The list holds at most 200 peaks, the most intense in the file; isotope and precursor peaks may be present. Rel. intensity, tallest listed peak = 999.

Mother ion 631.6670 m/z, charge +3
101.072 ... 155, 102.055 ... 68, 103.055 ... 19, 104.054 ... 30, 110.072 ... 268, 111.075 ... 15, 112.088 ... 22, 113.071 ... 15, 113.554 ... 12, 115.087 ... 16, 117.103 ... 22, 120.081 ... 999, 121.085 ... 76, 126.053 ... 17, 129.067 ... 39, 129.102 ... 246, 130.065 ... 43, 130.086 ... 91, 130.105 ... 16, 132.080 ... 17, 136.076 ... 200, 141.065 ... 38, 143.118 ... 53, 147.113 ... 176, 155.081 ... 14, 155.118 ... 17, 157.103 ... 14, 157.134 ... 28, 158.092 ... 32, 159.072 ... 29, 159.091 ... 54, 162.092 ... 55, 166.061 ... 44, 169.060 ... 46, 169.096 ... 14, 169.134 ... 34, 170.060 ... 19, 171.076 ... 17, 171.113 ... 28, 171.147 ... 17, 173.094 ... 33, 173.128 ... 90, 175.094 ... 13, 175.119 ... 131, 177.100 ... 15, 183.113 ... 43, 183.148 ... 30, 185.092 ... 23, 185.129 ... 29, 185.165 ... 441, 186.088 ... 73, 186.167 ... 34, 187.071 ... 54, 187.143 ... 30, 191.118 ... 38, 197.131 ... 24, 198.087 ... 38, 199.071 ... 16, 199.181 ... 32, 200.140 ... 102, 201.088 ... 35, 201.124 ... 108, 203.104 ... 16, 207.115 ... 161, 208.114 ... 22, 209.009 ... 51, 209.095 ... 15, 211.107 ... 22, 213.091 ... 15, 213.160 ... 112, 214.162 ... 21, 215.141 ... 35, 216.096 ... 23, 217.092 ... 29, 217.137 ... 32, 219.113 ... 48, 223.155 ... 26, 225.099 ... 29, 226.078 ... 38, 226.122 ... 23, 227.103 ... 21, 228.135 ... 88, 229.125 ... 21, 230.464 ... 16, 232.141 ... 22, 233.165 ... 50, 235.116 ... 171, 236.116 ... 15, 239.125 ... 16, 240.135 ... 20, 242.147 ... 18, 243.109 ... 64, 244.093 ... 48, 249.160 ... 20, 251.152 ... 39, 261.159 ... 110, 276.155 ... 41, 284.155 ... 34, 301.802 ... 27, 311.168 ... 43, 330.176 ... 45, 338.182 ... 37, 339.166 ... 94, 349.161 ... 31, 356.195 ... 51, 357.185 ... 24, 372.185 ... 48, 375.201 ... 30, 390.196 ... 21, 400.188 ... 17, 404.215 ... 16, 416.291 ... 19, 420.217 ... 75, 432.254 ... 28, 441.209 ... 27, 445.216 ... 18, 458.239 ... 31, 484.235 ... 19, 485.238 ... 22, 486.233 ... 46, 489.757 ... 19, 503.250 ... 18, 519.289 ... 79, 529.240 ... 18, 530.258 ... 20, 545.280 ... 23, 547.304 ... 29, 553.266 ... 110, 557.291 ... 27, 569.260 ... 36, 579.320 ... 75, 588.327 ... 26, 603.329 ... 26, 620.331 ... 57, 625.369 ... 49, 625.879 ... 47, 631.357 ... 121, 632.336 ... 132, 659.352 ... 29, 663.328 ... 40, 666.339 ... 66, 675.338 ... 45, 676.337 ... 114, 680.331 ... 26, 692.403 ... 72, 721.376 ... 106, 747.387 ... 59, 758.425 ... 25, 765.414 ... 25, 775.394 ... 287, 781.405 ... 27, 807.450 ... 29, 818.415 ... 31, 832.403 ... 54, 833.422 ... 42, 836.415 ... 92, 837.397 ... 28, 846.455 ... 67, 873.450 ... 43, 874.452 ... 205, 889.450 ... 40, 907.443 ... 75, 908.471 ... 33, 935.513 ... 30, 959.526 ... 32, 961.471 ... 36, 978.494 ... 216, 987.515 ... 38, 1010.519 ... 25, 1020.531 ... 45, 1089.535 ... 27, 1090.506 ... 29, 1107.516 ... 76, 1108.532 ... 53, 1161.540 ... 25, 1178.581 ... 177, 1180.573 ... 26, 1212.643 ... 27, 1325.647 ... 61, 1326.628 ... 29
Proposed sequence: LVQNLFAEGNDLFREK
Assignment confidence: confident
Modified residues: none | Molecular formula: C85H133N23O26 | Calculated monoisotopic mass: 1891.9792 Da | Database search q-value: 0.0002 | Species: Rattus norvegicus | Precursor neutral mass: 1891.979 Da
Identified fragments: 101.072 imm. Q, 102.055 imm. E, 112.088 imm. R-NH3, 120.081 imm. F, 121.085 imm. F iso1, 129.102 y(1)-H2O, 130.086 y(1)-NH3, 130.105 y(1)-H2O iso1, 147.113 y(1), 185.165 a(2), 186.167 a(2) iso1, 208.114 y(3)-NH3++, 213.160 b(2), 214.162 b(2) iso1, 276.155 y(2), 356.195 int. QNL, 375.201 int. NLF, 404.215 y(6)++, 432.254 y(3), 489.757 y(8)++, 545.280 y(9)-H2O++, 579.320 y(4), 663.328 y(11)++, 692.403 y(5), 807.450 y(6), 832.403 y(14)-NH3++, 961.471 y(8)-NH3, 978.494 y(8), 1089.535 y(9)-H2O, 1090.506 y(9)-NH3, 1161.540 y(10)-NH3, 1178.581 y(10), 1325.647 y(11)

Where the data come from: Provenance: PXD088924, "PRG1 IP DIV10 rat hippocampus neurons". Source species: Rattus norvegicus. Endogenous PRG1 (PLPPR4) was immunoprecipitated from primary rat hippocampal neurons at 10 days in vitro to find co-purifying proteins. Four acquisitions compare anti-PRG1 with mouse IgG isotype control immunoprecipitations, each with and without added CaCl2. Recorded for this sample: material: primary hippocampal neurons, immunoprecipitate; time: 10 days in vitro. Protease: trypsin. The instrument was Q Exactive HF-X. Where isotope peaks gave a fragment's charge, it was converted to its singly charged m/z.